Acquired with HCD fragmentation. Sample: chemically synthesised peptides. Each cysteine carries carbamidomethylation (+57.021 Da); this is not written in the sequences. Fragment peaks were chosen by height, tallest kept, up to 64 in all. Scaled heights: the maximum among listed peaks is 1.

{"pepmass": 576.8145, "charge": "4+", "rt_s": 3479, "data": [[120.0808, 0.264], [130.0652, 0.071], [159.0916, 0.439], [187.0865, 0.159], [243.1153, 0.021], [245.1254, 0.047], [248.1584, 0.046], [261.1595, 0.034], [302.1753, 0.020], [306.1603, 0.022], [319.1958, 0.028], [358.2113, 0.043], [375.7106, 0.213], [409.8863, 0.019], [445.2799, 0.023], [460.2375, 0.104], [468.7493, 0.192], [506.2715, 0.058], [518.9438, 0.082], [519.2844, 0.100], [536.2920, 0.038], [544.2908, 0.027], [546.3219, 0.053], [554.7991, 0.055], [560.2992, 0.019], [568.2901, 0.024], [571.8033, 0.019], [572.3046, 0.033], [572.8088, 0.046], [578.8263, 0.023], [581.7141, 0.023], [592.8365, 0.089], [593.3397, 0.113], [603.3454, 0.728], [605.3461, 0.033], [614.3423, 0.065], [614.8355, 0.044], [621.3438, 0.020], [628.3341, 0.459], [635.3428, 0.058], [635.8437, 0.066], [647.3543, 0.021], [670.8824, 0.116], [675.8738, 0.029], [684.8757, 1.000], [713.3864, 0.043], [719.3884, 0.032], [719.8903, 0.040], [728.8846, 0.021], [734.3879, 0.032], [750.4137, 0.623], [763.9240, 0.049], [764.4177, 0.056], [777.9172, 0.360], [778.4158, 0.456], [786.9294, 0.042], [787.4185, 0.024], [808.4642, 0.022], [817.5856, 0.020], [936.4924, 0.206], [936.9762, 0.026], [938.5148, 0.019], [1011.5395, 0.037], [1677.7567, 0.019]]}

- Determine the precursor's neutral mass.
  Neutral mass = 4 × (m/z − 1.00728) = 2303.229 Da.

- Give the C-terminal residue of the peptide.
  K, lysine.

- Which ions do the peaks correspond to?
  120.0808 -> immonium F, 159.0916 -> immonium W, 248.1584 -> y2, 261.1595 -> int FI, 302.1753 -> y6++, 319.1958 -> y3, 358.2113 -> int PFI, 375.7106 -> y7++, 460.2375 -> y8-NH3++, 468.7493 -> y8++, 506.2715 -> b8++, 518.9438 -> b12+++, 544.2908 -> int PFIW, 546.3219 -> y5, 554.7991 -> b9++, 572.3046 -> parent-H2O++++, 603.3454 -> y6, 628.3341 -> b10++, 647.3543 -> y11++, 675.8738 -> b11-H2O++, 684.8757 -> b11++, 750.4137 -> y7, 777.9172 -> b12++, 778.4158 -> b12++ isotope, 936.4924 -> y8, 936.9762 -> b15++, 1011.5395 -> b8

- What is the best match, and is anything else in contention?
  SPHLKYWVPFIWFGNLATK
Probability: 0.99

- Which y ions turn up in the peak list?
  y2, y3, y5, y6, y7, y8 and y11.

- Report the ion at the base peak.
  The peak at m/z 684.8757 is assigned to b11++, which represents the first 11 residues (SPHLKYWVPFI), charge 2+.